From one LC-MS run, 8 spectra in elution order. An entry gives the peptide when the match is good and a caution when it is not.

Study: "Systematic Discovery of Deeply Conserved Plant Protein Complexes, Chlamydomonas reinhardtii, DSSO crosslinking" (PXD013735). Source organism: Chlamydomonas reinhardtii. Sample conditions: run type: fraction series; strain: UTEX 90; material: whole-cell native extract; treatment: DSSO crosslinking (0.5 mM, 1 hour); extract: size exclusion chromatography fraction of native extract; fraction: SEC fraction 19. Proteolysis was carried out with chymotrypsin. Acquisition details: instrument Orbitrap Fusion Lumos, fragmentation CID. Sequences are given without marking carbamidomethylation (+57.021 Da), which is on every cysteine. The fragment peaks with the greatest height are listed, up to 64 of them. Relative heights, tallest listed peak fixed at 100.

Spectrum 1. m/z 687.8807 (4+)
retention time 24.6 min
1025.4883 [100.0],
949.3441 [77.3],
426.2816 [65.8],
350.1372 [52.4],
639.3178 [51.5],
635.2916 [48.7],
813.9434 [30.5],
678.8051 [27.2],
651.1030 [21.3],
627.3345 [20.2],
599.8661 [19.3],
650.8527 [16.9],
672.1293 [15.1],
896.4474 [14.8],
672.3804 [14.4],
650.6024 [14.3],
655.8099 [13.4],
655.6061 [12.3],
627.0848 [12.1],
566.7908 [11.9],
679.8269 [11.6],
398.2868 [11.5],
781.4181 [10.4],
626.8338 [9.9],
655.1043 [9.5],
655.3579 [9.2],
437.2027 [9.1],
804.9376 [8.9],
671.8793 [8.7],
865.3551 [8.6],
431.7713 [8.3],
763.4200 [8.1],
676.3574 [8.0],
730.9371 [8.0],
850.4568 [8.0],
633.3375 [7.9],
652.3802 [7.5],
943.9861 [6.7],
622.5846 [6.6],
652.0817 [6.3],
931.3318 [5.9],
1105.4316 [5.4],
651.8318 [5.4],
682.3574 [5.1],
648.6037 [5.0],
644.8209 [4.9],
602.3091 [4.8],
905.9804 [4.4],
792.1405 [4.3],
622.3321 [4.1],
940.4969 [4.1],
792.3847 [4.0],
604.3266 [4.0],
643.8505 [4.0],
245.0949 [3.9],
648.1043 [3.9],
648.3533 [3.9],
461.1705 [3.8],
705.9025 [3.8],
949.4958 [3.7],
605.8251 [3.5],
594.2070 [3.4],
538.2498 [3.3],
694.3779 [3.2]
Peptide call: AKAVRAHKGVLITDTTM[Oxidation]RDAHQSLL
Confidence: 0.60
Could also be: something else, probability 0.40
Precursor neutral mass: 2747.494 Da
Assigned peaks: 672.13 (p-CH4SO 4+ iso1), 672.38 (p-CH4SO 4+ iso2), 671.88 (p-CH4SO 4+), 431.77 (b8 2+), 730.94 (b14 2+), 850.46 (y23 3+), 943.99 (y17 2+), 644.82 (y11 2+), 694.38 (b19 3+)

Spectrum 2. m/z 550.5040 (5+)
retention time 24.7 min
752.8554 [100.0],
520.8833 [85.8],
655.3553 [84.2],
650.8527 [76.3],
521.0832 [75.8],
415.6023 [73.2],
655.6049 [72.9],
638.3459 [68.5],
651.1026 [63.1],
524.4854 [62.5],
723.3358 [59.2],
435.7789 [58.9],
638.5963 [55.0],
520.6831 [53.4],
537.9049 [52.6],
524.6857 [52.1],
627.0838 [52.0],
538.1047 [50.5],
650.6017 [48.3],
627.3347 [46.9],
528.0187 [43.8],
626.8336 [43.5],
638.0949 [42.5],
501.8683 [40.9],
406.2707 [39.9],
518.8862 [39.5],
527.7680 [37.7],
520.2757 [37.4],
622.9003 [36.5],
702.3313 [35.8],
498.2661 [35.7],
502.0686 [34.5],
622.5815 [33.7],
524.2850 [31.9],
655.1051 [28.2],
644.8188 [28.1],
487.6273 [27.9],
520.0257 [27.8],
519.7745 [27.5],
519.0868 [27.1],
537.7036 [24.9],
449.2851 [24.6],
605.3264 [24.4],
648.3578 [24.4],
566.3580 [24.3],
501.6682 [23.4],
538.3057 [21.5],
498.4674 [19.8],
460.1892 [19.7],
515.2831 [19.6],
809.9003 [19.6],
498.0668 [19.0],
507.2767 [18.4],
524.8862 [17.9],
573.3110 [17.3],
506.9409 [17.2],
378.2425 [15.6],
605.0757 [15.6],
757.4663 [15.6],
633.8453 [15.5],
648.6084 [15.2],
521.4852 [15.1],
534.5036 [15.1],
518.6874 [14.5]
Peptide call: AKAVRAHKGVLITDTTM[Oxidation]RDAHQSLL
Confidence: 0.60
Could also be: something else, probability 0.40
Precursor neutral mass: 2747.484 Da
Assigned peaks: 752.86 (y13 2+), 415.60 (b12 3+), 537.90 (p-CH4SO 5+ iso1), 538.10 (p-CH4SO 5+ iso2), 622.90 (b12 2+), 702.33 (y12 2+), 644.82 (y11 2+), 487.63 (b14 3+), 537.70 (p-CH4SO 5+), 449.29 (b13 3+), 566.36 (b11 2+), 538.31 (p-CH4SO 5+ iso3)

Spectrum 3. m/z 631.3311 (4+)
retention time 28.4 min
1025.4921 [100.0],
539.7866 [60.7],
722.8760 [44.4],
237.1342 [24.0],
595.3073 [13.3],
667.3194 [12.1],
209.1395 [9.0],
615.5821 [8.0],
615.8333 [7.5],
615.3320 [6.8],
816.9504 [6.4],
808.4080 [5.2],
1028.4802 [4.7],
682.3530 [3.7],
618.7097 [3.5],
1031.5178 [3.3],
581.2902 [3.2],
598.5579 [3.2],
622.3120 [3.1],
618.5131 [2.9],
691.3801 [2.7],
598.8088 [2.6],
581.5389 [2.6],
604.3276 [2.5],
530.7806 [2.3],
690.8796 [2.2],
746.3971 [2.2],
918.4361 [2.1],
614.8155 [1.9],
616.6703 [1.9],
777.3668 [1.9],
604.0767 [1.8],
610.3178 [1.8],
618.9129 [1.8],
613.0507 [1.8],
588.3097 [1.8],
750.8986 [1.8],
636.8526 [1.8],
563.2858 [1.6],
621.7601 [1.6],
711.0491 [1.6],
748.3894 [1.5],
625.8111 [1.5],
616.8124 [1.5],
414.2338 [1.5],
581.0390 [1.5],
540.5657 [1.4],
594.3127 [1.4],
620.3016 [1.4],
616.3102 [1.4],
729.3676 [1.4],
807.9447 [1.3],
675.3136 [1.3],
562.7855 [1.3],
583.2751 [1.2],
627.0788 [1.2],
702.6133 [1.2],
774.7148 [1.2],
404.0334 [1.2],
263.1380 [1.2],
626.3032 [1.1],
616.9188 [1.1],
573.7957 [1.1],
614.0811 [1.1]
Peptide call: REM[Oxidation]IESGVIKLGDKRGESKCTL
Confidence: 0.90
Could also be: none close
Elemental formula: C104H184N32O36S2; Bonds covered: 6 of 21; Species: Chlamydomonas reinhardtii; Precursor neutral mass: 2521.295 Da
Assigned peaks: 539.79 (y9 2+), 722.88 (b13 2+), 615.58 (p-CH4SO 4+ iso1), 615.83 (p-CH4SO 4+ iso2), 615.33 (p-CH4SO 4+), 682.35 (y12 2+), 1031.52 (b9), 530.78 (y9-H2O 2+), 746.40 (y13 2+), 918.44 (b8), 616.67 (y17 3+), 636.85 (b11 2+), 625.81 (y11 2+), 414.23 (int. KLGD), 675.31 (b5), 627.08 (p-NH3 4+)

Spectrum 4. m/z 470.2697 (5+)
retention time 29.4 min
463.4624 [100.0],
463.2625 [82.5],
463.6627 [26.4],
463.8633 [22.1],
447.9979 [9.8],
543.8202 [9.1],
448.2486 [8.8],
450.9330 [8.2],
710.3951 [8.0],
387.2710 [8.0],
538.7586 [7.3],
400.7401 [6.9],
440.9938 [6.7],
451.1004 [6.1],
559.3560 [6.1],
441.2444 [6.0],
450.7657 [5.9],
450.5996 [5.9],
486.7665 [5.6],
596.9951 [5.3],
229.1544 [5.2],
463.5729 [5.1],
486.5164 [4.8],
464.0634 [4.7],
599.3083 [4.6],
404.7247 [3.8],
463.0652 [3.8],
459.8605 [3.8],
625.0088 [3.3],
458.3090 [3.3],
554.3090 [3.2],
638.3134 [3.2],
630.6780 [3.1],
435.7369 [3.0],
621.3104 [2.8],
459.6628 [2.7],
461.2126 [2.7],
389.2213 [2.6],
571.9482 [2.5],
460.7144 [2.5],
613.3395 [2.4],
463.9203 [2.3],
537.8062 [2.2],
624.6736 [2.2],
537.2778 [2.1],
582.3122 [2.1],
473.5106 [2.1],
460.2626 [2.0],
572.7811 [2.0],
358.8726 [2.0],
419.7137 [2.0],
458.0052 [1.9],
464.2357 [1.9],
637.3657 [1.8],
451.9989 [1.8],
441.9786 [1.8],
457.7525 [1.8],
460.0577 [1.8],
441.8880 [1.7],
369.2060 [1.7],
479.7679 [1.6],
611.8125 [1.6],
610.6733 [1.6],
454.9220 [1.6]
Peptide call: SRYNKKPTVTSREIQTAVRL
Confidence: 0.90
Could also be: none close
Elemental formula: C101H175N33O31; Bonds covered: 6 of 19; Precursor neutral mass: 2346.312 Da
Assigned peaks: 387.27 (y3), 559.36 (y5), 597.00 (b15 3+), 458.31 (y4), 554.31 (b14 3+), 630.68 (b16 3+), 389.22 (b6 2+), 537.81 (b9 2+), 358.87 (b9 3+), 637.37 (y11 2+)

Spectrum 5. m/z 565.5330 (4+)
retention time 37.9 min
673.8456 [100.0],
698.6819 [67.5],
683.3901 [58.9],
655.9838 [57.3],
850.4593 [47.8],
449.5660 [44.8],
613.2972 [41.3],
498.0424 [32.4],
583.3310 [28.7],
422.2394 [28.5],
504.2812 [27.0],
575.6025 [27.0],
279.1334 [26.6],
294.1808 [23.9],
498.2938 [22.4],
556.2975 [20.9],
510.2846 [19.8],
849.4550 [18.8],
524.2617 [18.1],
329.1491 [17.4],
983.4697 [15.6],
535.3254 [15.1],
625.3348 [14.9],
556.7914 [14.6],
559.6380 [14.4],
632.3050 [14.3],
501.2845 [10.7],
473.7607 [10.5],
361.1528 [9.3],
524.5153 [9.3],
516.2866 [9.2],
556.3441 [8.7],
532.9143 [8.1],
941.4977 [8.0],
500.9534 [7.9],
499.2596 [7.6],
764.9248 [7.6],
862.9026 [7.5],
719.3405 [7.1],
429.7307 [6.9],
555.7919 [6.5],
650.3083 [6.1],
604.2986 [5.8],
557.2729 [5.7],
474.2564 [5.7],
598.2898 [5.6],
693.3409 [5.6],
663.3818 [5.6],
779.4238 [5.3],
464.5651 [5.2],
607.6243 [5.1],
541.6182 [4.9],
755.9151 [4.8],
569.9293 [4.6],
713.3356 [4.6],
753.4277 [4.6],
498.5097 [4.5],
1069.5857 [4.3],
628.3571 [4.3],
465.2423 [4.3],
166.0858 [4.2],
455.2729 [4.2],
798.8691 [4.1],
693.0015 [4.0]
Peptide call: M[Oxidation]REIVHIQGGQCGNQIGAKF
Confidence: 0.90
Could also be: none close
Elemental formula: C95H155N31O29S2; Bonds covered: 7 of 19; Species: Chlamydomonas reinhardtii; Precursor neutral mass: 2258.103 Da
Assigned peaks: 698.68 (b19 3+), 655.98 (b18 3+), 613.30 (b16 3+), 422.24 (y4), 575.60 (b15 3+), 294.18 (y2), 983.47 (b18 2+), 535.33 (y5), 632.31 (b17 3+), 532.91 (b14 3+), 862.90 (b15 2+), 663.38 (y6), 713.34 (b12 2+), 166.09 (y1), 798.87 (b14 2+)

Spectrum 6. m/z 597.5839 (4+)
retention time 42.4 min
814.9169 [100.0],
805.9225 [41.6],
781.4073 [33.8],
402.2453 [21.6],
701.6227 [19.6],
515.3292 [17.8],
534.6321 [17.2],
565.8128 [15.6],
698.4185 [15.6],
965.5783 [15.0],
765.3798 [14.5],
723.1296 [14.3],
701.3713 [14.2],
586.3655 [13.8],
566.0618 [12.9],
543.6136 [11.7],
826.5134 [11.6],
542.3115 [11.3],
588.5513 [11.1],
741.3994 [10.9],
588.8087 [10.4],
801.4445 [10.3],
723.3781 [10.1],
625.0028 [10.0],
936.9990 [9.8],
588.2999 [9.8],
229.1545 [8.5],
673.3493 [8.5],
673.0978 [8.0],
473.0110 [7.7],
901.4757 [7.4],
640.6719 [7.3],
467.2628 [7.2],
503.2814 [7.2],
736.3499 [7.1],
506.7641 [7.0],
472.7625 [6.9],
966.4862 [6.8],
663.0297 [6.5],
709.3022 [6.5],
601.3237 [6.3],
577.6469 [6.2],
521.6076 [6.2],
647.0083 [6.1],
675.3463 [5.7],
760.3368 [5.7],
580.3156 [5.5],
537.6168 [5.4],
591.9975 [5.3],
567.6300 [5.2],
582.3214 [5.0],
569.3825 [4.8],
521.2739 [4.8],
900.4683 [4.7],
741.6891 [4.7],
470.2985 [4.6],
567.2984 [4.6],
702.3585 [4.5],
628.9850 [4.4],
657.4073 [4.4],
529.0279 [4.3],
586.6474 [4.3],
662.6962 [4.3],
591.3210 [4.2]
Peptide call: TRVIVEKPFGRDSASSAALGRGL
Confidence: 0.90
Could also be: none close
Elemental formula: C103H175N33O32; Bonds covered: 6 of 22; Species: Chlamydomonas reinhardtii; Precursor neutral mass: 2386.306 Da
Assigned peaks: 781.41 (y16 2+), 402.25 (y4), 515.33 (y5), 698.42 (b6), 586.37 (y6), 826.51 (b7), 625.00 (b18 3+), 937.00 (b18 2+), 901.48 (b17 2+), 663.03 (b19 3+ iso1), 601.32 (b17 3+), 577.65 (b16 3+), 521.61 (y16 3+ iso1), 521.27 (y16 3+), 470.30 (int. IVEK), 657.41 (y7), 662.70 (b19 3+)

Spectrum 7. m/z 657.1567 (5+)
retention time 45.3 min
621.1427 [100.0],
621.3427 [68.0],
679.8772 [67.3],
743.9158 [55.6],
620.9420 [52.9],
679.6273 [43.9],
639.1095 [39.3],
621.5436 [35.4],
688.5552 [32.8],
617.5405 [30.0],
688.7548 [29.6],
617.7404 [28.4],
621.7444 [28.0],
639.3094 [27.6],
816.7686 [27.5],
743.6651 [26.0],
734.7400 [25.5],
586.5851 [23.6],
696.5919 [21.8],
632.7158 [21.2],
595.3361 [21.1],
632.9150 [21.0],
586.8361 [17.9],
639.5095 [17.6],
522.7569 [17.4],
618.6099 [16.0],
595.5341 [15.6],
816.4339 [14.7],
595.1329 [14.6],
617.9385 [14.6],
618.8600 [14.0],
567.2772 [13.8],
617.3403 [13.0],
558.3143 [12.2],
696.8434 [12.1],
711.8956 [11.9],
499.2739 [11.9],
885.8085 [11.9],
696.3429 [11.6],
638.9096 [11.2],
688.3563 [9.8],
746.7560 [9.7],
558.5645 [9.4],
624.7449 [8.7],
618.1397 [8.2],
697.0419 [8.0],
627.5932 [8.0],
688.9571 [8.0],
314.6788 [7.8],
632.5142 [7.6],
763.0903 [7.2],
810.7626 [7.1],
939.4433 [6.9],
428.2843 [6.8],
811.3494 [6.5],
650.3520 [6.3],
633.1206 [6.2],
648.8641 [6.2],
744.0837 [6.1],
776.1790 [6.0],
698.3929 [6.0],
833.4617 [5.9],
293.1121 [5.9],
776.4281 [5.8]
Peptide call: SIRRDTEGEPLGRGTKIILHLKEDQKEY
Confidence: 0.90
Could also be: none close
Elemental formula: C142H237N43O46; Bonds covered: 7 of 27; Species: Chlamydomonas reinhardtii; Precursor neutral mass: 3280.747 Da
Assigned peaks: 522.76 (b9 2+), 567.28 (y4), 746.76 (y19 3+), 314.68 (b5 2+), 939.44 (y7), 811.35 (y6), 744.08 (b20 3+), 698.39 (b19 3+), 293.11 (y2-H2O)

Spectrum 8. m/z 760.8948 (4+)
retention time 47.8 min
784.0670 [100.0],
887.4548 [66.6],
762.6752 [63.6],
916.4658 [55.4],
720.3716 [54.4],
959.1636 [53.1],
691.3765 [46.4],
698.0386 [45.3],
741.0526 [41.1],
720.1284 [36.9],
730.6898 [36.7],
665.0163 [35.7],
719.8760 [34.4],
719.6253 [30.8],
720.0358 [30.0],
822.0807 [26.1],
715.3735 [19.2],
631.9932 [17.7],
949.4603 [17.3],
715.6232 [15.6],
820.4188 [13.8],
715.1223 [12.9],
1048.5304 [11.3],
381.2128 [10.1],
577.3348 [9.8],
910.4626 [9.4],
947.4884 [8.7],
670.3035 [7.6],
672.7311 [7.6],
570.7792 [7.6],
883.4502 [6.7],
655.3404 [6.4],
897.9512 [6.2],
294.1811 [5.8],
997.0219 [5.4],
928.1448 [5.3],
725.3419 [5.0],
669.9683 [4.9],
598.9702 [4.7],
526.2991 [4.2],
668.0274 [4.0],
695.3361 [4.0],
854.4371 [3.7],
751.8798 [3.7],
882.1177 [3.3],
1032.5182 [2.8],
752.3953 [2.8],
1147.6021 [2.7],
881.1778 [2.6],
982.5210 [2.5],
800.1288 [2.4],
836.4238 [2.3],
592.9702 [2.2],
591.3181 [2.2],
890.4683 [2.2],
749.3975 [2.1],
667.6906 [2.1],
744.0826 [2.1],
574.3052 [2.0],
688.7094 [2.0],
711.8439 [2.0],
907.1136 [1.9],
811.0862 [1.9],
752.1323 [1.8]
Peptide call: KARTKGEEPAAAAPAESEVVVEENPVSKF
Confidence: 0.90
Could also be: none close
Elemental formula: C132H214N36O46; Bonds covered: 11 of 28; Species: Chlamydomonas reinhardtii; Precursor neutral mass: 3039.550 Da
Assigned peaks: 784.07 (b23 3+), 887.45 (b26 3+), 916.47 (b27 3+), 959.16 (b28 3+), 691.38 (y6), 698.04 (b21 3+), 741.05 (b22 3+), 665.02 (b20 3+), 822.08 (b24 3+), 631.99 (b19 3+), 949.46 (y8), 820.42 (y7), 1048.53 (y9), 381.21 (y3), 577.33 (y5), 947.49 (b19 2+), 897.95 (b18 2+), 294.18 (y2), 997.02 (b20 2+), 598.97 (b18 3+), 854.44 (b25 3+), 1147.60 (y10), 574.31 (y10 2+)